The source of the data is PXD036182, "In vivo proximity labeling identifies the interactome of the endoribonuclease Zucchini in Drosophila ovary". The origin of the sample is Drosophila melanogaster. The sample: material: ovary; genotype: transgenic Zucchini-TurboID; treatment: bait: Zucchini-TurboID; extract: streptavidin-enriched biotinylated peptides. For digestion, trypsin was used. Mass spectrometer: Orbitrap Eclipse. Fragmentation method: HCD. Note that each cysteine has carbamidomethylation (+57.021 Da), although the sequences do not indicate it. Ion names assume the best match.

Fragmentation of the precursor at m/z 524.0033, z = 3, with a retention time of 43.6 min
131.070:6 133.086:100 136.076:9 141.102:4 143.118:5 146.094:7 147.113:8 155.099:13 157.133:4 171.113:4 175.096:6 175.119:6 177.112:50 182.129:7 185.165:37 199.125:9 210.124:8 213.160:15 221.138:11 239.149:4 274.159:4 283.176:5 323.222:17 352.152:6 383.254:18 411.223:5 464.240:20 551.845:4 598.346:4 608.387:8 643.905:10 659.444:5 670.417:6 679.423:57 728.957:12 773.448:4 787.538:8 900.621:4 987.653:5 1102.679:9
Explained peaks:
ion	m/z
y1 +K	147.11
y6	659.44
y7 +K	787.54
y8 +I	900.62
y9 +S	987.65
y10 +D	1102.68
y10^2	551.85
y11^2 +L	608.39
y12^2 +A	643.91
y13^2 +A	679.42
y14^2 +V	728.96
b2 +IV	213.16
y13-H2O^2	670.42
a2	185.17
Likeliest peptide: IVAALDSIKLALSKK, very strong
Modifications: none | Monoisotopic mass: 1568.9865 Da | Backbone bonds with an ion: 10 of 14 | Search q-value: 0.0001 | Protein match: Phosphoglycerate kinase (Pgk, Q01604) | Organism: Drosophila melanogaster | Observed mass: 1568.988 Da | Order not shown by the fragments: L10-K14